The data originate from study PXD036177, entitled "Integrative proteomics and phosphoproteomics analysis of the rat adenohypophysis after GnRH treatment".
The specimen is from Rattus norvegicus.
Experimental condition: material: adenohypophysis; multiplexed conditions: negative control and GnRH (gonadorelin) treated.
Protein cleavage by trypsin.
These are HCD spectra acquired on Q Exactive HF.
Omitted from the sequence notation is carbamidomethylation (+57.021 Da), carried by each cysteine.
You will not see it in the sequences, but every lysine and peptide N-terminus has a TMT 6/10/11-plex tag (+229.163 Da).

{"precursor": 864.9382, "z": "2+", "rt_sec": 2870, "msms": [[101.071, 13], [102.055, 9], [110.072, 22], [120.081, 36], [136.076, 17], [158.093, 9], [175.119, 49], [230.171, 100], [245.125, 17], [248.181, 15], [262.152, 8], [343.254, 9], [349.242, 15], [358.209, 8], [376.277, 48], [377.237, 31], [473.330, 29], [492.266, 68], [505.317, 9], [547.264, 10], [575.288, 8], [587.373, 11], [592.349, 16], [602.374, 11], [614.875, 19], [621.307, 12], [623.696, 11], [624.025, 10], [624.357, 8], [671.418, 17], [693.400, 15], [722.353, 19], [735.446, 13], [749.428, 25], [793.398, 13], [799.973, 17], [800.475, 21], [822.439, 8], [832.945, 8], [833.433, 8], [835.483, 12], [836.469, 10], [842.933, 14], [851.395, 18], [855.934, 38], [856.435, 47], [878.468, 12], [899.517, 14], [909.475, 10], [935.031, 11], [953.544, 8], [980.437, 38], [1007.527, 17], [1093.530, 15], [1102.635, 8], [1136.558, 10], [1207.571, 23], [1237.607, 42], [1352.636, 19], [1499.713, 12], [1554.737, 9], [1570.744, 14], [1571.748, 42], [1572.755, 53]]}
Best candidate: FDTEEELNFLSR (99%)
Modified residues: only the fixed ones; Molecular formula: C74[13C]4H118N17[15N]O26; Mass error: +2.8 ppm; Intensity explained: 53%; Bond coverage: 10 of 11; Measured neutral mass: 1727.862 Da; Order taken from the database: F9-L10
Peak identities: imm(E) (102.055); imm(F) (120.081); y1-17 (158.093); y1 (175.119); intact tag (230.171); y2-17 (245.125); y2 (262.152); a1 (349.242); y3-17 (358.209); b1 (377.237); b2 (492.266); b4 (722.353); y6 (749.428); b5 (851.395); precursor-18^2 (855.934); precursor-17^2 (856.435); y7 (878.468); b6 (980.437); y8 (1007.527); b7 (1093.530); y9 (1136.558); b8 (1207.571); y10 (1237.607); y11 (1352.636); b11 (1554.737)